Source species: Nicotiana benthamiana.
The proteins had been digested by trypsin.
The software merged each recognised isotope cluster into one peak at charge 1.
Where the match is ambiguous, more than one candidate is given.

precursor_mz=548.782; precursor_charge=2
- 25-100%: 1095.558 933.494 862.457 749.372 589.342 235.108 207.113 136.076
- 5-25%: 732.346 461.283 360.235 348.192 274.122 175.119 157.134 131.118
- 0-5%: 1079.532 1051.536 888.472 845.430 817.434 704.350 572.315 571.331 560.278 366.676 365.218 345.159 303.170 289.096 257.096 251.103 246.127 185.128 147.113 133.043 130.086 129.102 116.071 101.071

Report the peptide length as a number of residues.
A total of 8 residues.

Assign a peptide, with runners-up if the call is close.
YALC[Carbamidomethyl]QTK[Carbamidomethyl]R (0.90)

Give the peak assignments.
101.071 [imm. Q] | 133.043 [imm. C(cam)] | 136.076 [imm. Y] | 157.134 [int AL-CO] | 175.119 [y1] | 185.128 [int AL] | 207.113 [a2] | 235.108 [b2] | 246.127 [int LC[Carbamidomethyl]-CO] | 274.122 [int LC[Carbamidomethyl]] | 289.096 [int C[Carbamidomethyl]Q] | 345.159 [int ALC[Carbamidomethyl]] | 348.192 [b3] | 360.235 [y2] | 366.676 [y5-NH3^2] | 461.283 [y3] | 571.331 [y4-H2O] | 572.315 [y4-NH3] | 589.342 [y4] | 732.346 [y5-NH3] | 749.372 [y5] | 845.430 [y6-NH3] | 862.457 [y6] | 933.494 [y7]

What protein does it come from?
Large ribosomal subunit protein bL34c (LOC104243819, A0A1U7YDR0, Nicotiana sylvestris), residues 99 to 106 (not unique: other genes encoding it, 1).

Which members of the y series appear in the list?
y1, y2, y3, y4, y5, y6 and y7.

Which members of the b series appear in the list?
b2 and b3.